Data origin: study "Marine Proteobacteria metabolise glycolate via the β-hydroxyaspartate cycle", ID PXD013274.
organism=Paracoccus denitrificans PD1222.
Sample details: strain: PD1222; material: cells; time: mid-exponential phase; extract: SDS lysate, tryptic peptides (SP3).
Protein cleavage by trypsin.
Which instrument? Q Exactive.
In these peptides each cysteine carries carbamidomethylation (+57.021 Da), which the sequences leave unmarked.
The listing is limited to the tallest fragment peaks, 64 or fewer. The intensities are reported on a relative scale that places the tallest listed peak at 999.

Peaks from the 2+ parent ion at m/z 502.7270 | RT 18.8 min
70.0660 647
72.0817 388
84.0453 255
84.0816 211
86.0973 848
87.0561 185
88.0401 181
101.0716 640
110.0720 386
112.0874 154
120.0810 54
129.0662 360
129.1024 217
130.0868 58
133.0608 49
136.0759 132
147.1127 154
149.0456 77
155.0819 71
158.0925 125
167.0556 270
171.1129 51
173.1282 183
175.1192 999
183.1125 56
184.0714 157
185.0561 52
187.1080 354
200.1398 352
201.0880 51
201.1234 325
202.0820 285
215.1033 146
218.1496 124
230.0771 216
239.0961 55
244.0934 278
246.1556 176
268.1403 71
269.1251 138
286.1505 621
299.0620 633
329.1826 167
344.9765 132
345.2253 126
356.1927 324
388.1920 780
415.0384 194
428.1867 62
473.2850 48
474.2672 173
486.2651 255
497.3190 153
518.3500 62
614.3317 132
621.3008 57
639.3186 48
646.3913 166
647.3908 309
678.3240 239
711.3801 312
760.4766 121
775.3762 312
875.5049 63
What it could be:
1. NDPGM[Oxidation]EVAR (prob. 99%)
Mods: oxidation on M5
Cleavages seen: 7 of 8
Protein: Periplasmic binding protein (Pden_2567, A1B560)
Location: 123-131
Observed mass: 1003.439 Da
Order not fixed by the main ion series: N1-D2
Peak assignments: 175.1192 -> y1, 388.1920 -> y7^2, 70.0660 -> P immonium, 72.0817 -> V immonium, 356.1927 -> y7-64^2, 775.3762 -> y7, 711.3801 -> y7-64, 202.0820 -> a2, 84.0453 -> E-18 immonium, 678.3240 -> y6, 230.0771 -> b2, 87.0561 -> a1, 88.0401 -> D immonium, 246.1556 -> y2, 474.2672 -> y4, 112.0874 -> R-17 immonium, 345.2253 -> y3, 158.0925 -> y1-17, 621.3008 -> y5